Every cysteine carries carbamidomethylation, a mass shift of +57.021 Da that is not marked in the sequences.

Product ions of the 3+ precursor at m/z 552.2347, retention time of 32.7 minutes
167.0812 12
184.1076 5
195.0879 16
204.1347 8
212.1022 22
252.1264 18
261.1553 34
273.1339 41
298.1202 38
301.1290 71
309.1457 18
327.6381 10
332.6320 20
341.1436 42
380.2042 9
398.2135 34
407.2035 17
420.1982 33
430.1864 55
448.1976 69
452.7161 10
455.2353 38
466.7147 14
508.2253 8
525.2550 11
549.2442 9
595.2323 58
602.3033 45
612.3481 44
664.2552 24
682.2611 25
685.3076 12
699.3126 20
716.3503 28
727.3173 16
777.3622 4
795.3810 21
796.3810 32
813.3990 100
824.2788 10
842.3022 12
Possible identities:
- HYFM(+15.99)SCPNFGHGGK (confidence 99%)
Mods: oxidation on M4
Monoisotopic mass: 1653.6817 Da
Backbone bonds with an ion: 11 of 13
Protein match: Hemopexin (hpxb, A0A1S3MVQ2)
Protein positions: 235-248
Protein's organism: Salmo salar
Precursor neutral mass: 1653.682 Da
Order not shown by the fragments: H1-Y2, G13-K14
Fragment assignments:
184.1076  PN-CO internal
195.0879  GH internal
204.1347  y2
212.1022  PN internal
261.1553  y3
273.1339  a2
298.1202  b4(2+)
301.1290  b2
332.6320  b5-H2O(2+)
380.2042  y4-H2O
398.2135  y4
407.2035  y8(2+)
420.1982  a3
430.1864  b3-H2O
448.1976  b3
455.2353  y5
595.2323  b4
602.3033  y6
664.2552  b5-H2O
682.2611  b5
716.3503  y7
813.3990  y8
824.2788  b6-H2O
842.3022  b6

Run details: Species: Salmo salar. Sample conditions: material: blood plasma. Digestion: trypsin. Instrument of acquisition: Q Exactive.